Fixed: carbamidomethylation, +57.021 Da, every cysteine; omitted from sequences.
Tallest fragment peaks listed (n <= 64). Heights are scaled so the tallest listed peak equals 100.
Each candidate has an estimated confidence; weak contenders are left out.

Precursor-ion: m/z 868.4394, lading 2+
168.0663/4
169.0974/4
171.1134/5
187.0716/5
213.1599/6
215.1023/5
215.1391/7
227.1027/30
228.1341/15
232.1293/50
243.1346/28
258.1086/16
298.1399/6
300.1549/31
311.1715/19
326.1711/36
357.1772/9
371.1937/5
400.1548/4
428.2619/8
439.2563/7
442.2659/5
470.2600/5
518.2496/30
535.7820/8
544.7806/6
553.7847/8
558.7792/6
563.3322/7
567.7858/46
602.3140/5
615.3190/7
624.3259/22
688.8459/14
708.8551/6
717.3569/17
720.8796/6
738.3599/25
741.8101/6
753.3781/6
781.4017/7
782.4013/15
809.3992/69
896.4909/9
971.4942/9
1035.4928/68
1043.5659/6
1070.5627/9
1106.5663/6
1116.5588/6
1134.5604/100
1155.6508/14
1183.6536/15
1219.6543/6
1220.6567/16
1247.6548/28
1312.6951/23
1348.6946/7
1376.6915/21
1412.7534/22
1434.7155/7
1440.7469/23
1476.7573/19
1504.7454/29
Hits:
#1 GTIRYM(ox)APEVLEGAVN (confident, 99%)
PTMs: oxidation on M6 | Monoisotopic mass: 1734.8611 Da | Precursor error: +1.8 ppm | Intensity explained: 83% | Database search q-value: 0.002 | Taxon: Mus musculus
Annotated peaks:
y2 232.1293
y6 602.3140
b4 428.2619
b6 738.3599
b7 809.3992
b9 1035.4928
b9++ 518.2496
b10 1134.5604
b10++ 567.7858
b11 1247.6548
b11++ 624.3259
b12 1376.6915
b12++ 688.8459
b13++ 717.3569
b14 1504.7454
y2-NH3 215.1023
b9-CH4SO 971.4942
b10-CH4SO 1070.5627
b10-H2O 1116.5588
b10-H2O++ 558.7792
b11-CH4SO 1183.6536
b11-H2O++ 615.3190
b12-CH4SO 1312.6951
b14-CH4SO 1440.7469
a7 781.4017
a10 1106.5663
a11 1219.6543
a12 1348.6946
a14 1476.7573
int AP 169.0974
int AV 171.1134
int EG 187.0716
int VL 213.1599
int TI 215.1391
int PE 227.1027
int GAV 228.1341
int LE 243.1346
int EGA 258.1086
int APE 298.1399
int LEG 300.1549
int PEV 326.1711
int EGAV 357.1772
int LEGA 371.1937
int PEVL 439.2563

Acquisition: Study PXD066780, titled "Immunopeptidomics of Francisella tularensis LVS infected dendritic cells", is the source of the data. Digestion protocol: none (no protease). MS instrument: Q Exactive.